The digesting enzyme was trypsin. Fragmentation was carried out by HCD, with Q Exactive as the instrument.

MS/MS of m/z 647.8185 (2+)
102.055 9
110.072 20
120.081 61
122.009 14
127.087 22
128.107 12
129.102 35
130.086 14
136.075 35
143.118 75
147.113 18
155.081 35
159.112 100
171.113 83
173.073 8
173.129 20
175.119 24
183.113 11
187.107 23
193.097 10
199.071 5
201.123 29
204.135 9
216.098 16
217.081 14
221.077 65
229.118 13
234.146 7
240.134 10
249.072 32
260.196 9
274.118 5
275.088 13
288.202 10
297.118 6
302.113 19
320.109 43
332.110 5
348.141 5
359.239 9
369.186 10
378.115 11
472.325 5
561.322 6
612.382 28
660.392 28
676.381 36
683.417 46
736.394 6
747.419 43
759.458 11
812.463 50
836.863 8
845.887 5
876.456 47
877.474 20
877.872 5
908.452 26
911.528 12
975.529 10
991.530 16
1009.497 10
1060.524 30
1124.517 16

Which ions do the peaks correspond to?
- y1 +R, 175.12
- y2 +L, 288.20
- y3 +A, 359.24
- y4 +I, 472.33
- y6 +GM[Oxidation], 676.38
- y7 +A, 747.42
- y8 +E, 876.46
- y9 +V, 975.53
- y10 +C[Methylthio], 1124.52
- b2 +AV, 171.11
- b3 +C[Methylthio], 320.11
- y6-CH4SO, 612.38
- y7-CH4SO, 683.42
- y8-CH4SO, 812.46
- y9-CH4SO, 911.53
- y10-CH4SO, 1060.52
- a2, 143.12
- int(VC[Methylthio]V), 348.14
- int(C[Methylthio]VE), 378.12
- Imm-E, 102.06

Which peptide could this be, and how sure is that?
AVC[Methylthio]VEAGM[Oxidation]IALR
Chance of being right: 99%
Could also be: -

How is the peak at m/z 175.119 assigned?
At m/z 175.119 the ion is y1, which denotes the last residue (R), charge 1+.

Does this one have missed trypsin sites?
It has none.